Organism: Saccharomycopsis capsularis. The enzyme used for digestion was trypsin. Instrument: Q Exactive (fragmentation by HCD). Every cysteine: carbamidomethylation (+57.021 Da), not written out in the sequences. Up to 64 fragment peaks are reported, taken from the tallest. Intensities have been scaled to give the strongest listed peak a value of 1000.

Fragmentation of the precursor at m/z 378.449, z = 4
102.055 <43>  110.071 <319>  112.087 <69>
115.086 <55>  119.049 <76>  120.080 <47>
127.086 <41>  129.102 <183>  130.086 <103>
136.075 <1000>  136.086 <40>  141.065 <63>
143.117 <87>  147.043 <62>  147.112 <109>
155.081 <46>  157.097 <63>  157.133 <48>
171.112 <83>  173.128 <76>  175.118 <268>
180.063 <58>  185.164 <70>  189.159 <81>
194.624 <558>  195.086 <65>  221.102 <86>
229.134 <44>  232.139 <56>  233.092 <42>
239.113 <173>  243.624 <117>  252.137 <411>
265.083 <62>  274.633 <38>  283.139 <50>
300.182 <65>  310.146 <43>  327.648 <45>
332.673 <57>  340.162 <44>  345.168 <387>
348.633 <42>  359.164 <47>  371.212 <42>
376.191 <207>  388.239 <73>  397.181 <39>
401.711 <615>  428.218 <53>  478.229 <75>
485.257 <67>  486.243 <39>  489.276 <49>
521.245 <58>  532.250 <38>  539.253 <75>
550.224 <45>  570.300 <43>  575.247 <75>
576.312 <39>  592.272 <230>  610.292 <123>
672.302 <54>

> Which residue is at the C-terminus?
Arginine [R].

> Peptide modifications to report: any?
Yes (deamidation on N11).

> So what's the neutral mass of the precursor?
It is 1509.767 Da, since (m/z − 1.00728) × 4 gives that value.

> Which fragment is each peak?
- imm(E), 102.055
- imm(H), 110.071
- imm(R-NH3), 112.087
- y3^3, 130.086
- internal AV-CO, 143.117
- b2-H2O, 155.081
- internal AV, 171.112
- y1, 175.118
- y3^2, 194.624
- internal TH-H2O, 221.102
- internal TH, 239.113
- y4-NH3^2, 243.624
- y4^2, 252.137
- b3, 310.146
- internal THT, 340.162
- y6^2, 345.168
- y3-NH3, 371.212
- y3, 388.239
- y7^2, 401.711
- y4-H2O, 485.257
- y4-NH3, 486.243
- b5-H2O, 521.245
- b5, 539.253
- b6, 610.292
- y6-NH3, 672.302

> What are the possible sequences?
ATHTQAVLGEN[Deamidated]GRR (99%)